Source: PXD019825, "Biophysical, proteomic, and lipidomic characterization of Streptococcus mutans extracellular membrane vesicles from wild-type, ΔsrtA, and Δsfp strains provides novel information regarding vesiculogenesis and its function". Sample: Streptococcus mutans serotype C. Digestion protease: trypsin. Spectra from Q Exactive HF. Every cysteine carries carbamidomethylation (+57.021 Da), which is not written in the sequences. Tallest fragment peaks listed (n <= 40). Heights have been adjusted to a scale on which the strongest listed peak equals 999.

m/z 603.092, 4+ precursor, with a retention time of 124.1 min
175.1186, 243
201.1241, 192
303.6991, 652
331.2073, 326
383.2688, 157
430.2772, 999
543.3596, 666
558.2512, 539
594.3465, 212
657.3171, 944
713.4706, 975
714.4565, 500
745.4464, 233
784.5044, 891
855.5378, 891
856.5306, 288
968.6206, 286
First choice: DGKADAVLSAGNTGALLAAGLLVVGR
Estimated confidence: 90%
Could also be: none in contention
Modifications: none; Backbone bonds with an ion: 10 of 25; From protein: Phosphate acyltransferase (plsX, Q8DWL9); Position in protein: 89-114; Taxon: Streptococcus mutans; Neutral mass: 2408.339 Da; Residues the ladder does not order: D1-A6, L8-L16, G20-L21, V24-G25
Explained peaks: 175.1186: y1 | 331.2073: y3 | 430.2772: y4 | 543.3596: y5 | 713.4706: y7 | 784.5044: y8 | 855.5378: y9 | 968.6206: y10 | 558.2512: b6 | 657.3171: b7 | 201.1241: int(LS)